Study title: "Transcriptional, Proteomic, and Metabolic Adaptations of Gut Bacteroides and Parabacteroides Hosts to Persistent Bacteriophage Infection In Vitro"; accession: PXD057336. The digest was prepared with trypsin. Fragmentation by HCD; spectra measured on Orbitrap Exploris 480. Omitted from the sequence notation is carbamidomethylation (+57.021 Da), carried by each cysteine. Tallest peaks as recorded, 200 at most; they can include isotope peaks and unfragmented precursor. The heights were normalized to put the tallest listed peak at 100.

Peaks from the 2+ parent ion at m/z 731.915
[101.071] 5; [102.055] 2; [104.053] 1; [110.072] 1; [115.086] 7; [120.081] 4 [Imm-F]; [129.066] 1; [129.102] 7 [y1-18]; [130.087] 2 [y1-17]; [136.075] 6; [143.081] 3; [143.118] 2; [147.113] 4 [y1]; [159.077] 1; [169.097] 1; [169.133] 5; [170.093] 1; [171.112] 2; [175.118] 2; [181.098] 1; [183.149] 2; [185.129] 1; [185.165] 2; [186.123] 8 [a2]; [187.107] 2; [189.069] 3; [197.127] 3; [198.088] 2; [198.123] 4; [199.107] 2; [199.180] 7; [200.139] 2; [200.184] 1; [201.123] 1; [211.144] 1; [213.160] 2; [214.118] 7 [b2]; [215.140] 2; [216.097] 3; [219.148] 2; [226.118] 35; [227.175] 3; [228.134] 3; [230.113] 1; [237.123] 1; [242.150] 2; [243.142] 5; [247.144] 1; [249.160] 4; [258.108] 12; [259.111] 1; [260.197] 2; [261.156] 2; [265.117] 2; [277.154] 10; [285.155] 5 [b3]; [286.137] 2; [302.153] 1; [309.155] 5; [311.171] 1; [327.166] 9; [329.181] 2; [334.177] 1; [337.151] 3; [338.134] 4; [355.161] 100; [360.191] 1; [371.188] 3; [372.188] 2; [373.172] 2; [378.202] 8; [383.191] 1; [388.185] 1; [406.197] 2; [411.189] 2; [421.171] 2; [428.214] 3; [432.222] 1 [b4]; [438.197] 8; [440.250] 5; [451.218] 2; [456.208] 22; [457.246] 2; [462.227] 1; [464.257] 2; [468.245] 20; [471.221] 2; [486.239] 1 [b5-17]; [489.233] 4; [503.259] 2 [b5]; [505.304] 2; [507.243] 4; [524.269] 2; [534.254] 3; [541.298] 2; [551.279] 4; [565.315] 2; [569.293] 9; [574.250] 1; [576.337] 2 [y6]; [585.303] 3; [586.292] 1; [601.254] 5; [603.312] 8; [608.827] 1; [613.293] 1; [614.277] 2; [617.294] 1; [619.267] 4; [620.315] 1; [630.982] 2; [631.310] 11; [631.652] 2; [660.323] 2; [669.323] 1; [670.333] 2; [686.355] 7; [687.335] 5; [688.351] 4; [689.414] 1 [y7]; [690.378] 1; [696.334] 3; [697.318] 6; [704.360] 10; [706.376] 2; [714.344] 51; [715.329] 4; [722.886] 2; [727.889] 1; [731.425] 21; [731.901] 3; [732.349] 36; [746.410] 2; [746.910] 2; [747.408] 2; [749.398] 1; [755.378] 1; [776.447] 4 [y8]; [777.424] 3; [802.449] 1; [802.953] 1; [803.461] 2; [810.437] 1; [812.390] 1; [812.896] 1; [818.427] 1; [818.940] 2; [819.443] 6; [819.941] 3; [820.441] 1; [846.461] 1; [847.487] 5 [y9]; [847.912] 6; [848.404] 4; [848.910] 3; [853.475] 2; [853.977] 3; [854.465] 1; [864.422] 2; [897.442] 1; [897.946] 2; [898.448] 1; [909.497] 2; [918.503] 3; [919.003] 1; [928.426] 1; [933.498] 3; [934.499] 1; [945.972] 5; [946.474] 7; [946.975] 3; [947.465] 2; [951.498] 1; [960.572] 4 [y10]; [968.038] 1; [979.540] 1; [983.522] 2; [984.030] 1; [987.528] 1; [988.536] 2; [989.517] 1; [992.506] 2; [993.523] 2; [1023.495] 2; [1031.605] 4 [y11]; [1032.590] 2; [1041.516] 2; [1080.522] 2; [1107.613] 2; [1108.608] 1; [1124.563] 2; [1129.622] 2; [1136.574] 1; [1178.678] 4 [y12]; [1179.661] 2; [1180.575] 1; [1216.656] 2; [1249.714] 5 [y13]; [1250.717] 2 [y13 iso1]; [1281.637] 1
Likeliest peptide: NVAFALASIAGTISK
Confidence: 0.90
PTMs: none
Elemental formula: C66H111N17O20
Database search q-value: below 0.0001